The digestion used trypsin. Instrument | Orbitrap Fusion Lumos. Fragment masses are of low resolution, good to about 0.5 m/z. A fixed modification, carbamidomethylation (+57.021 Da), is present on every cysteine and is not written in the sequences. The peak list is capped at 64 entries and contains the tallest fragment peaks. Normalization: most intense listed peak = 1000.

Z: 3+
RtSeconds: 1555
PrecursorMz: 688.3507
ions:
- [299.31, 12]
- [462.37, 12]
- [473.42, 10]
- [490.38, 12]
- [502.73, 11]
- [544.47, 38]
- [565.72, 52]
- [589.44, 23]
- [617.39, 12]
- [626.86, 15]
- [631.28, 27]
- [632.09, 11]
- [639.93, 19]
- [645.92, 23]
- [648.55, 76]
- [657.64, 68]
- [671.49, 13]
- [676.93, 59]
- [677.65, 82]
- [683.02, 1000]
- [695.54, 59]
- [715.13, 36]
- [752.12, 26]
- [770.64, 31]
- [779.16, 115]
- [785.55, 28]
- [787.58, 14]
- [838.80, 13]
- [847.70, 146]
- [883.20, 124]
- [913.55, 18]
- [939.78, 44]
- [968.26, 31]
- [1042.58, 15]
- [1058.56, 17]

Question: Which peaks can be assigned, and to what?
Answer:
* 544.47 = y5
* 785.55 = y7
* 715.13 = y12++
* 779.16 = y13++
* 847.70 = y14++
* 883.20 = y15++
* 939.78 = y16++
* 968.26 = y17++
* 645.92 = y17+++
* 648.55 = y11-H2O++

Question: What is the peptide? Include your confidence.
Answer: QGLAHQDRDEQQLANIAR
ID confidence: 99%

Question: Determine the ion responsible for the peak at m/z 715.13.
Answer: The identity of the m/z 715.13 peak is y12++: the last 12 residues (DRDEQQLANIAR), charge 2+.

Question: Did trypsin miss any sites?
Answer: Yes: after R8 (1 in all).

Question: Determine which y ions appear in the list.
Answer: y5, y7, y12, y13, y14, y15, y16 and y17.